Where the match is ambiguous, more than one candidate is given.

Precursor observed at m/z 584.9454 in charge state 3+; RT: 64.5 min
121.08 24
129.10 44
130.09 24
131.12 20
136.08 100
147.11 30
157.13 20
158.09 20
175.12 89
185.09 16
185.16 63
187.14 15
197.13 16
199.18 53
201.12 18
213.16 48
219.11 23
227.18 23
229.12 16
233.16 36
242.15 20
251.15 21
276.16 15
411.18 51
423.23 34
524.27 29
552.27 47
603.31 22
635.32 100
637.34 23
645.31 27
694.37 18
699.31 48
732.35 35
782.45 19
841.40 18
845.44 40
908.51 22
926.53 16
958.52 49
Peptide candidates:
1. LC[+57.0215]HLLGM[+15.9949]NVM[+15.9949]EFTR	confident, 99%
Modified residues: carbamidomethylation on C2, oxidation on M7 and oxidation on M10; Molecular formula: C74H121N21O22S3; Intensity explained: 36%; Bonds covered: 10 of 13; Measured neutral mass: 1751.814 Da; Residues the ladder does not order: L1-H3, N8-V9
Interpreted peaks:
y1-NH3 158.09
y1 175.12
y2 276.16
b3 411.18
y3 423.23
b4 524.27
y4 552.27
y5-CH4SO 635.32
b5 637.34
b6 694.37
y5 699.31
b7 841.40
Probably co-isolated: LVILEGELER/2 at m/z 585.84, with b2 213.16, y5 603.31, y6 732.35, y7 845.44, y8 958.52

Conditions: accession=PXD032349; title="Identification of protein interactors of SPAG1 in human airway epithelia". The sample comes from Homo sapiens. Proteins were cut into peptides with trypsin. Instrument: Q Exactive HF, HCD.